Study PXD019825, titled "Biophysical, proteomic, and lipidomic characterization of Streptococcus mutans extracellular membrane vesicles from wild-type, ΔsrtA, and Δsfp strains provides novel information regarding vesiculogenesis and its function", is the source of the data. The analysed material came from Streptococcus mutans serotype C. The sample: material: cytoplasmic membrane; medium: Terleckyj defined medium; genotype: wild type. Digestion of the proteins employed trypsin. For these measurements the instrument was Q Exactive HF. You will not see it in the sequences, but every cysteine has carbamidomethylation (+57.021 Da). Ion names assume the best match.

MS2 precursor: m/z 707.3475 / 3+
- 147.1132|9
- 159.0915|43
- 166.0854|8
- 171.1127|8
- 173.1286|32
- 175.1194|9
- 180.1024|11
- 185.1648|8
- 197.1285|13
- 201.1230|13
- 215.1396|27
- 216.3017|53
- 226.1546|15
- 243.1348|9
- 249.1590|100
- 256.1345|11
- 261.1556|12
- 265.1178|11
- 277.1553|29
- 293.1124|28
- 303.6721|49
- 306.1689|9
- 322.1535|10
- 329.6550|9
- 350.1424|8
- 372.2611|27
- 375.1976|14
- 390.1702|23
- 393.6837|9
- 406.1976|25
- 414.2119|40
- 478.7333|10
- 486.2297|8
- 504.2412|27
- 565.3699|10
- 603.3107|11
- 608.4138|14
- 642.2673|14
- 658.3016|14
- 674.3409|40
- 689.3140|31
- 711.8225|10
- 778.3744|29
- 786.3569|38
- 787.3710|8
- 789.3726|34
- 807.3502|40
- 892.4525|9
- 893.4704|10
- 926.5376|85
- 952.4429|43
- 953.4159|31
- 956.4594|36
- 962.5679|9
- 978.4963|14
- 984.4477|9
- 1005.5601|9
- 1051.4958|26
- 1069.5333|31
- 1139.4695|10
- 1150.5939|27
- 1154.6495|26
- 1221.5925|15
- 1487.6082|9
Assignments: {"y1 +K": 147.1132, "y2 +N": 261.1556, "y3 +N": 375.1976, "y4 +E": 504.2412, "y5 +V": 603.3107, "y6 +A": 674.3409, "y7 +D": 789.3726, "y8 +Y": 952.4429, "y9 +V": 1051.4958, "y11 +GL": 1221.5925, "b3 +HIY": 414.2119, "b4²⁺ +P": 256.1345, "b5 +M(ox)": 658.3016, "b5²⁺": 329.6550, "b6 +Q": 786.3569, "b6²⁺": 393.6837, "b8 +IG": 956.4594, "b8²⁺": 478.7333, "b9 +L": 1069.5333, "y4-H2O": 486.2297, "b10-H2O": 1150.5939}
Ranked matches:
1) HIYPM(ox)QIGLVYDAVENNK (confidence 0.90)
PTMs: oxidation on M5
Monoisotopic mass: 2119.0408 Da
Cleavages seen: 15 of 17
Source protein: Osmoprotectant ABC transporter substrate-binding protein (IGS65_007395, A0AAX1K1X3)
Location: 197-214
Observed mass: 2119.021 Da
Residues whose order the peaks leave open: H1-Y3